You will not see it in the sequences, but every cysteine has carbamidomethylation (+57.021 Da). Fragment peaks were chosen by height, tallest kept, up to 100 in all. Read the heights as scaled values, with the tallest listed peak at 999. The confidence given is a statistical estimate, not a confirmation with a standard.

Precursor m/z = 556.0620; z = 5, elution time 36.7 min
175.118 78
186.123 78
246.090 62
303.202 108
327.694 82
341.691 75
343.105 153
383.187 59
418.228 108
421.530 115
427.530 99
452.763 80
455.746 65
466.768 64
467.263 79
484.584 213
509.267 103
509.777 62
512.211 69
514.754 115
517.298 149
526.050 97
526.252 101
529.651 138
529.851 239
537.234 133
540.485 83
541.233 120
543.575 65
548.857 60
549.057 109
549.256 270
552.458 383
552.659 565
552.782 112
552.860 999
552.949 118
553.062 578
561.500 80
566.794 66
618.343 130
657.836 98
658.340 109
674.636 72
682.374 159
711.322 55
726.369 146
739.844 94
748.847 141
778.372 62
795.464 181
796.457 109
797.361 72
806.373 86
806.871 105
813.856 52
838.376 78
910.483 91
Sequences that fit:
  LRQFHLHW[Dioxidation]GSSDDHGSEHTVDGVK (prob. 85%)
PTMs: dioxidation on W8 | Bonds covered: 12 of 23 | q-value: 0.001 | From protein: Carbonic anhydrase 3 (Ca3, P16015) | Residues the ladder does not order: L1-H5, G9-D12, G15-E17, G22-K24
Interpreted peaks:
303.202,y3
418.228,y4
517.298,y5
618.343,y6
514.754,y10++
427.530,y12+++
813.856,y16++
682.374,b5
341.691,b5++
795.464,b6
466.768,b7++
748.847,b12++
806.373,b13++
674.636,b17+++
566.794,b8-H2O++
739.844,b12-H2O++
797.361,b13-H2O++
552.458,p-H2O^5
552.659,p-NH3^5
552.860,p-NH3^5 iso1
553.062,p-NH3^5 iso2
806.871,b13++ iso1

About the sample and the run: Species sampled: Mus musculus. Sample conditions: material: tibialis anterior muscle (pooled); extract: diGly (K-ε-GG) ubiquitin remnant peptide enrichment. Digested with trypsin. These are HCD spectra acquired on Orbitrap Fusion Lumos.